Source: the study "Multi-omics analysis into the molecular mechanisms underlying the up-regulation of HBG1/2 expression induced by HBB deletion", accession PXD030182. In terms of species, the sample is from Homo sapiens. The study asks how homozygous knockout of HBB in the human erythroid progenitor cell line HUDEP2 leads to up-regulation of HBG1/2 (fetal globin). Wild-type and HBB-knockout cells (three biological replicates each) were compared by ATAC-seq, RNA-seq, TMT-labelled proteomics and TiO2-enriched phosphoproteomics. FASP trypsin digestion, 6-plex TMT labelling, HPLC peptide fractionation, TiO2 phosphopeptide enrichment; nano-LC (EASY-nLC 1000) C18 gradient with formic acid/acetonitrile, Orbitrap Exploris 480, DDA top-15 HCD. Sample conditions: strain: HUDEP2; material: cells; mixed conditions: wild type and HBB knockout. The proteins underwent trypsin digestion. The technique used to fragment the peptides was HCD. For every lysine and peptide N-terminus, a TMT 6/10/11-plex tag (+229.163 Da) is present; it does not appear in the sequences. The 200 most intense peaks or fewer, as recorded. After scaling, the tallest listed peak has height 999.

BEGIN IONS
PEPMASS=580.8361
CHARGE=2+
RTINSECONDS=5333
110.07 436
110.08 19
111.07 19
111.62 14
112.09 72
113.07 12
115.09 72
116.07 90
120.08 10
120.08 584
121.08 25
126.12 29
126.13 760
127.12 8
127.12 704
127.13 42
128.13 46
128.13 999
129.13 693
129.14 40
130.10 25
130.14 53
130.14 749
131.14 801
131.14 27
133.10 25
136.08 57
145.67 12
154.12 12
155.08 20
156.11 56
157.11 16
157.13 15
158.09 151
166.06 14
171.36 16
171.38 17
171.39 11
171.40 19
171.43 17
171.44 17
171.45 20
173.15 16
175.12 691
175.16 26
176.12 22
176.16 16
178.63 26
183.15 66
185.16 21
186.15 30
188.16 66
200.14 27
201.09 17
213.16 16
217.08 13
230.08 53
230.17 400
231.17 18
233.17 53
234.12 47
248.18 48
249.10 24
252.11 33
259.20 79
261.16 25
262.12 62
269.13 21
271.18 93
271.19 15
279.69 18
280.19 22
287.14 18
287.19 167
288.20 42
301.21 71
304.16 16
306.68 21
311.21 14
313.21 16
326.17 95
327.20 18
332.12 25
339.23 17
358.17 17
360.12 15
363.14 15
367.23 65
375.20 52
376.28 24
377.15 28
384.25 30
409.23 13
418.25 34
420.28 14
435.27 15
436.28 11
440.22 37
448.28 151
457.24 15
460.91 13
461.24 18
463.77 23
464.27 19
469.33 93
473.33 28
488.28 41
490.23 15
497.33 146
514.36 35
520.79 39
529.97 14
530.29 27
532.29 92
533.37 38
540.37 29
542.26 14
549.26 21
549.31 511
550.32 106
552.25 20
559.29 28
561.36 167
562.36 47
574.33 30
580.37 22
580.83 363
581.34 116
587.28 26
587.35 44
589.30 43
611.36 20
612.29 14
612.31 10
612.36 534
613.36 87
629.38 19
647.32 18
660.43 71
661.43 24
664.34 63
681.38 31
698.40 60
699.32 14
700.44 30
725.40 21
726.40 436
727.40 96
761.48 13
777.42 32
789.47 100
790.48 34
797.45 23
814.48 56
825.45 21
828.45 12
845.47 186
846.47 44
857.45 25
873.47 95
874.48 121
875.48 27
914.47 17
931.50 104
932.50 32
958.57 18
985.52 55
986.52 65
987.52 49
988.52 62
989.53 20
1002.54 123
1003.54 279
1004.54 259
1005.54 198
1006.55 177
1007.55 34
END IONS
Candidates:
1. GPLDNFLR - 0.99
Precursor mass error: +2.1 ppm; Intensity explained: 70%; Protein match: Chromatin assembly factor 1 subunit A (CHAF1A, Q13111); Taxon: Homo sapiens
Fragment matches:
  112.09 imm. R-NH3
  120.08 imm. F
  121.08 imm. F 13C
  126.12 tag reporter
  126.13 tag reporter
  127.12 tag reporter
  127.12 tag reporter
  127.13 tag reporter
  128.13 tag reporter
  128.13 tag reporter
  129.13 tag reporter
  129.14 tag reporter
  130.14 tag reporter
  130.14 tag reporter
  131.14 tag reporter
  131.14 tag reporter
  157.11 y1-H2O
  158.09 y1-NH3
  175.12 y1
  176.12 y1 13C
  230.08 int. DN
  230.17 tag ion
  231.17 tag ion 13C
  233.17 int. FL-CO
  234.12 int. NF-CO
  259.20 a1
  261.16 int. FL
  262.12 int. NF
  271.18 y2-NH3
  287.19 b1
  288.20 y2
  326.17 int. PLD
  375.20 int. NFL
  377.15 int. DNF
  384.25 b2
  418.25 y3-NH3
  435.27 y3
  440.22 int. PLDN
  469.33 a3
  490.23 int. LDNF
  497.33 b3
  532.29 y4-NH3
  549.31 y4
  550.32 y4 13C
  580.83 precursor++
  581.34 precursor++ 13C
  587.28 int. PLDNF
  612.36 b4
  613.36 b4 13C
  647.32 y5-NH3
  664.34 y5
  698.40 a5
  726.40 b5
  727.40 b5 13C
  777.42 y6
  845.47 a6
  846.47 a6 13C
  857.45 y7-NH3
  873.47 b6
  874.48 y7
  875.48 y7 13C